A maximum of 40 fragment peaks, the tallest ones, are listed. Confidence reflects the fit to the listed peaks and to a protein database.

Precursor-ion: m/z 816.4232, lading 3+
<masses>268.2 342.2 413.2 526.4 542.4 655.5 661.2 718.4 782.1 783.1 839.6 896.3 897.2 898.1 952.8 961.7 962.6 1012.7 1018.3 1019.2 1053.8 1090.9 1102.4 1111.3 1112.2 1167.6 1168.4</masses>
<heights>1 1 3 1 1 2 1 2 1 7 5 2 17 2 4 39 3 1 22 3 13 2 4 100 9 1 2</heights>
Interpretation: LIDALEDLEDVQNVFHNVDLK[+8.0142], 99%
Modifications: a heavy SILAC label on K21; Calculated monoisotopic mass: 2446.2471 Da; Matched intensity: 84%; Cleavages seen: 7 of 20; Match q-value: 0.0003; Order not fixed by the main ion series: E9-K21
Marked peaks:
413.2 → b4
526.4 → b5
783.1 → y13++
839.6 → y14++
897.2 → y15++
961.7 → y16++
1018.3 → y17++
1053.8 → y18++
1102.4 → y19-H2O++
1111.3 → y19++

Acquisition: The sample was sourced from Staphylococcus aureus subsp. aureus str. Newman. Recorded for this sample: strain: Newman; material: cells; medium: chemically defined medium without methionine; treatment: methionine addition after methionine deprivation; dose: 10 mM methionine. Digestion of the proteins employed trypsin. Expect fragment mass errors of up to 0.5 m/z.